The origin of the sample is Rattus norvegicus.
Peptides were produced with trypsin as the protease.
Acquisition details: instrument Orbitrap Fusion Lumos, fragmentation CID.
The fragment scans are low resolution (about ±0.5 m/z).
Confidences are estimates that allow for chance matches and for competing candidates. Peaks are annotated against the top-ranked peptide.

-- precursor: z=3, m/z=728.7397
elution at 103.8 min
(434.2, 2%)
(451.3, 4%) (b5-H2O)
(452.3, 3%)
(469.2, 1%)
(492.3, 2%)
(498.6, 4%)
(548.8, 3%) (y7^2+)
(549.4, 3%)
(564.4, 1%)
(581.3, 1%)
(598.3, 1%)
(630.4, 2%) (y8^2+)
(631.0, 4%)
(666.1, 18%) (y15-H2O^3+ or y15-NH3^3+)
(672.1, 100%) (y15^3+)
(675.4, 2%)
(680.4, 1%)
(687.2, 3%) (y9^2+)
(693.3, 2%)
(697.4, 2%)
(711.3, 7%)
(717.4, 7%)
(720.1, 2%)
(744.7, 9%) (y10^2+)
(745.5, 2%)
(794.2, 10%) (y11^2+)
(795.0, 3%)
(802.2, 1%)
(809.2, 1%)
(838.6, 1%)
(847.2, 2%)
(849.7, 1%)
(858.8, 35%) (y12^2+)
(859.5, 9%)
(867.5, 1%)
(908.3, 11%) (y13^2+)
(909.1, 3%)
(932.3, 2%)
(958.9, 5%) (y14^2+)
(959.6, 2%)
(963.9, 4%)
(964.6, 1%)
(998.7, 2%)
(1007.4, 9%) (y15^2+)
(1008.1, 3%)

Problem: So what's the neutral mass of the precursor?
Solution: It is 2183.197 Da, since (m/z − 1.00728) × 3 gives that value.

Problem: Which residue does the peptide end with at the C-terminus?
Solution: Arginine, written R.

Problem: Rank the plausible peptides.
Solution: GNPTVEVDLYTAK(tmtpro)GLFR
Probability correct: 99%

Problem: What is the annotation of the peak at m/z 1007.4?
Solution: m/z 1007.4 is y15^2+: the last 15 residues (PTVEVDLYTAKGLFR), charge 2+.

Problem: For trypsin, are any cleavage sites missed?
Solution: 1, namely after K13.

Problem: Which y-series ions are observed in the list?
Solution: y7, y8, y9, y10, y11, y12, y13, y14 and y15.

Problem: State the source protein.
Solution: Alpha-enolase (Eno1, P04764), residues 16 to 32; number of other genes with the same peptide: 2.